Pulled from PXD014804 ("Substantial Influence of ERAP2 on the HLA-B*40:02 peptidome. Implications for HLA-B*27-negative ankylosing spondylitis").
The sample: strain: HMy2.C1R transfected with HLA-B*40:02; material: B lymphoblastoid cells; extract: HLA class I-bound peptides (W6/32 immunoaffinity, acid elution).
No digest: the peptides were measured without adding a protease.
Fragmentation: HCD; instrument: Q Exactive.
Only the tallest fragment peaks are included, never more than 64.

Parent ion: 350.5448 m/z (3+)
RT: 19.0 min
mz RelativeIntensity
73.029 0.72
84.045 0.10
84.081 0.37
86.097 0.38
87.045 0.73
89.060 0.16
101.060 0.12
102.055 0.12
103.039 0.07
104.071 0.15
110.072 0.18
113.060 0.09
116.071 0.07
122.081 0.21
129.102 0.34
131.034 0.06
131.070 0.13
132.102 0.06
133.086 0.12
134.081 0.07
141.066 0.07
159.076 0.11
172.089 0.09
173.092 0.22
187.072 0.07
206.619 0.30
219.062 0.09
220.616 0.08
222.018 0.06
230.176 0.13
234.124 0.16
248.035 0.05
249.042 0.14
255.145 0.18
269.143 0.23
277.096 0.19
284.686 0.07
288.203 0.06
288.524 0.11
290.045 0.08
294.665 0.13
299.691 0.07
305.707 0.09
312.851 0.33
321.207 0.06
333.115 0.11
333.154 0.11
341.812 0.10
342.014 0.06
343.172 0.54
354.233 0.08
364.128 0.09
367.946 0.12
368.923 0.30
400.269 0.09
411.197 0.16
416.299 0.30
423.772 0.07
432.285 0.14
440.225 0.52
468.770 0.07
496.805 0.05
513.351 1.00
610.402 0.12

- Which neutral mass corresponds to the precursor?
  1048.613 Da, calculated as (m/z − 1.00728) × 3.

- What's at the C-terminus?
  Residue: leucine or isoleucine (L/I).

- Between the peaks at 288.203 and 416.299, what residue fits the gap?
  It works out to 128.096, which fits lysine (K) (residue mass 128.095).

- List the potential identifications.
  GERPPPKRL
Confidence in the match: 0.99

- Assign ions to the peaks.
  {"imm(E-H2O)": 84.045, "imm(K-NH3)": 84.081, "imm(L/I)": 86.097, "imm(E)": 102.055, "y1": 132.102, "a2": 159.076, "b3^2": 172.089, "b2": 187.072, "b4^2": 220.616, "b5^2": 269.143, "y2": 288.203, "y7^3": 288.524, "y5^2": 305.707, "b3": 343.172, "y6^2": 354.233, "y3": 416.299, "y7-NH3^2": 423.772, "y7^2": 432.285, "b4": 440.225, "y8^2": 496.805, "y4": 513.351, "y5": 610.402}